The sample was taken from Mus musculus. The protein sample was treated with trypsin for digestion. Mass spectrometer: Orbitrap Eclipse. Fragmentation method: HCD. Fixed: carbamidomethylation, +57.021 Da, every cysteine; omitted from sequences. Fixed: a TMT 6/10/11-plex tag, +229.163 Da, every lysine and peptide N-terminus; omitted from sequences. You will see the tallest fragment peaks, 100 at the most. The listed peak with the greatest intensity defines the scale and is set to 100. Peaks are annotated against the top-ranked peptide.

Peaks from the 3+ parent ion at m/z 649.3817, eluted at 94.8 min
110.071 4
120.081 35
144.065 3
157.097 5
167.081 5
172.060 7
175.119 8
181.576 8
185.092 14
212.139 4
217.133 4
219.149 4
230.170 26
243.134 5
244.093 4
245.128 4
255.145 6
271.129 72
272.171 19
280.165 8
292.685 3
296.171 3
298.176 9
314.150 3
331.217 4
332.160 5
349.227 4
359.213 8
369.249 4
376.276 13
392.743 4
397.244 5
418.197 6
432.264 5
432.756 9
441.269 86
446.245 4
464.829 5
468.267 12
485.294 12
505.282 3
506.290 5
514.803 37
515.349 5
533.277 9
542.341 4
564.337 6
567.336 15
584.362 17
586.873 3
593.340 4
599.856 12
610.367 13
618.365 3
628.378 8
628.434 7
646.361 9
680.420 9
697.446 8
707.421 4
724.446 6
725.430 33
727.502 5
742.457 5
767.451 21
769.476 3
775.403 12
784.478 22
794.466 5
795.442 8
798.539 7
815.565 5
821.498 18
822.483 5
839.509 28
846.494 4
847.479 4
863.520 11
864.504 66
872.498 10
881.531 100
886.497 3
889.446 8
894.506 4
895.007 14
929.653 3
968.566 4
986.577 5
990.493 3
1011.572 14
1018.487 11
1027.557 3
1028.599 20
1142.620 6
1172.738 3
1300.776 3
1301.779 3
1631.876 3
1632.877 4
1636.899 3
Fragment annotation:
376.276 → y1
815.565 → y5
464.829 → y6²⁺
1300.776 → y9
794.466 → y12²⁺
359.213 → b1
446.245 → b2
533.277 → b3
646.361 → b4
775.403 → b5
889.446 → b6
1018.487 → b7
515.349 → y2-NH3
628.434 → y3-NH3
727.502 → y4-NH3
798.539 → y5-NH3
331.217 → a1
505.282 → a3
618.365 → a4
990.493 → a7
230.170 → tag ion
1301.779 → y9 M+1
Best hit: ESSIENEIAVLRK, probability 90%
Modifications: only the fixed ones; Theoretical neutral mass: 1945.1250 Da; Matched intensity: 14%; Bonds covered: 9 of 12; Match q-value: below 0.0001; Protein: Calcium/calmodulin-dependent protein kinase type 1D (Camk1d, Q8BW96); Position in protein: 63-75; Observed mass: 1945.123 Da; Order not fixed by the main ion series: A9-R12